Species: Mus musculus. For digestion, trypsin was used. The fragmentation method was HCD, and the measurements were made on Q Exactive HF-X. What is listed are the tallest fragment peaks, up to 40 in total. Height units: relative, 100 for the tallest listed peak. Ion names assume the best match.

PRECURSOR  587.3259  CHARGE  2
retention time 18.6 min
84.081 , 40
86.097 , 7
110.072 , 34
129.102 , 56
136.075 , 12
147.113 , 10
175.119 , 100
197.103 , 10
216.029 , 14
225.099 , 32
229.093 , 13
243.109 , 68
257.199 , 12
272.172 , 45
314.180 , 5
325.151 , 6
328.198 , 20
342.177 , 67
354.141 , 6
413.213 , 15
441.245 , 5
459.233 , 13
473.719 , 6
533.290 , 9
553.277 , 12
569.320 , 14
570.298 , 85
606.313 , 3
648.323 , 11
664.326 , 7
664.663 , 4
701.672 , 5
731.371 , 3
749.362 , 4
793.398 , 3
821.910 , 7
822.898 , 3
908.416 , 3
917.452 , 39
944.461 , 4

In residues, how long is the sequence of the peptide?
Residue count: 11.

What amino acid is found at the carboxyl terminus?
R, arginine.

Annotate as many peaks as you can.
imm K-NH3 (84.08); y1 (175.12); b2 (257.20); y3-NH3 (328.20); y9^2 (459.23); y5 (533.29); y6 (648.32); y7 (749.36); y9 (917.45)

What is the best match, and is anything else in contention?
KKPATDGMAVR
Assignment confidence: confident, 99%
Could also be: none

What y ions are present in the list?
y1, y5, y6, y7 and y9.